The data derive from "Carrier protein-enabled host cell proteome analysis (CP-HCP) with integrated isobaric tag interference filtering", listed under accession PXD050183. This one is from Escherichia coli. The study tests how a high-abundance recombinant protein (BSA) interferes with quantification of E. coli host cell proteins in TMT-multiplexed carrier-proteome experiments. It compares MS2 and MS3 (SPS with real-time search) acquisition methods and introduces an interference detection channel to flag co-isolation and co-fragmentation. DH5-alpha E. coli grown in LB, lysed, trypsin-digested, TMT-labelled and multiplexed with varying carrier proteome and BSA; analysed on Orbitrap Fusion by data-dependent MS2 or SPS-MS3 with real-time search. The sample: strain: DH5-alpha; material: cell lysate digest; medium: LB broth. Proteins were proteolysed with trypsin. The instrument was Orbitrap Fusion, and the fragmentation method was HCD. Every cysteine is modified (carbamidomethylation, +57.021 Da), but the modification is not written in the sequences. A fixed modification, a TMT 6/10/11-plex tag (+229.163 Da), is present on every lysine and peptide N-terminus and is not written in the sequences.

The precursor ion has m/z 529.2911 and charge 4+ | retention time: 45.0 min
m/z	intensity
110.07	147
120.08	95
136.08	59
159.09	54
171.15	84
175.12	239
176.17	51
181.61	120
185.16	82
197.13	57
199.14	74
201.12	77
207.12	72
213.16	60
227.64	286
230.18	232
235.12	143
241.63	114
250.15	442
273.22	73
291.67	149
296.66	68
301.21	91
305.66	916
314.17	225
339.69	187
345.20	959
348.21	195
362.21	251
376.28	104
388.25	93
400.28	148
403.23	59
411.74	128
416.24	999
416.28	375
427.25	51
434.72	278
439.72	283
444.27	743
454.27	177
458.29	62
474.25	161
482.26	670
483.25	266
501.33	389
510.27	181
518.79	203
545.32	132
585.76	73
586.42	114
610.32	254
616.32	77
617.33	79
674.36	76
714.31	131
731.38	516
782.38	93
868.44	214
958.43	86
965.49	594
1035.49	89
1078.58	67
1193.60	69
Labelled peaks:
mz,ion
175.12,y1 +R
545.32,y4 +AWL
674.36,y5 +E
731.38,y6 +G
868.44,y7 +H
434.72,y7++
965.49,y8 +P
483.25,y8++
1078.58,y9 +I
1193.60,y10 +D
482.26,b2 +DH
241.63,b2++
610.32,b3 +Q
305.66,b3++
362.21,b4++ +I
411.74,b5++ +V
518.79,b7++ +VD
474.25,y8-H2O++
296.66,b3-H2O++
403.23,b5-NH3++
510.27,b7-NH3++
454.27,a2
171.15,internal VV-CO
185.16,internal IV-CO
199.14,internal VV
207.12,internal PH-CO
213.16,internal IV
235.12,internal PH
314.17,internal VVD
427.25,internal IVVD
110.07,imm(H)
159.09,imm(W)
Interpretation: DHQIVVDIPHGEAWLR (very strong, 99%)
Modified residues: only the fixed ones | Formula: C93[13C]4H149N26[15N]O26 | Calculated monoisotopic mass: 2113.1272 Da | Precursor mass error: +3.8 ppm | Intensity explained: 49% | Backbone bonds with an ion: 12 of 15 | Protein's organism: Escherichia coli | Residues whose order the peaks leave open: D1-H2, A13-L15